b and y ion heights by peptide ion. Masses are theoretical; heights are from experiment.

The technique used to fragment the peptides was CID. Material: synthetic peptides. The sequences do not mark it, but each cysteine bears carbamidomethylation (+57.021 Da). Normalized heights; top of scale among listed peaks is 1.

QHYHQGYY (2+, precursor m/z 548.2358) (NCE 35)
182.0812 = 0.32 <y1>; 266.1248 = 0.07 <b2>; 345.1445 = 0.19 <y2>; 376.1672 = 0.03 <b6++>; 402.1660 = 0.10 <y3>; 429.1881 = 0.07 <b3>
457.6988 = 1.00 <b7++>; 484.2065 = 0.13 <y7++>; 530.2245 = 0.79 <y4>; 566.2470 = 0.15 <b4>; 667.2834 = 0.15 <y5>; 694.3056 = 0.07 <b5>
751.3270 = 0.06 <b6>; 830.3468 = 0.38 <y6>; 914.3904 = 0.09 <b7>

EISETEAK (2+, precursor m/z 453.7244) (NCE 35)
147.1128 = 0.02 <y1>; 218.1499 = 0.10 <y2>; 243.1339 = 0.15 <b2>; 330.1660 = 0.01 <b3>; 347.1925 = 0.02 <y3>; 389.2031 = 1.00 <y7++>
448.2402 = 0.04 <y4>; 560.2562 = 0.01 <b5>; 577.2828 = 0.16 <y5>; 664.3148 = 0.81 <y6>; 689.2988 = 0.06 <b6>; 760.3359 = 0.02 <b7>
777.3989 = 0.03 <y7>

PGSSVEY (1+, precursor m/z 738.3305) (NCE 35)
242.1135 = 0.06 <b3>; 311.1237 = 0.11 <y2>; 329.1456 = 0.08 <b4>; 410.1922 = 0.31 <y3>; 428.2140 = 0.32 <b5>; 497.2242 = 0.01 <y4>
557.2566 = 1.00 <b6>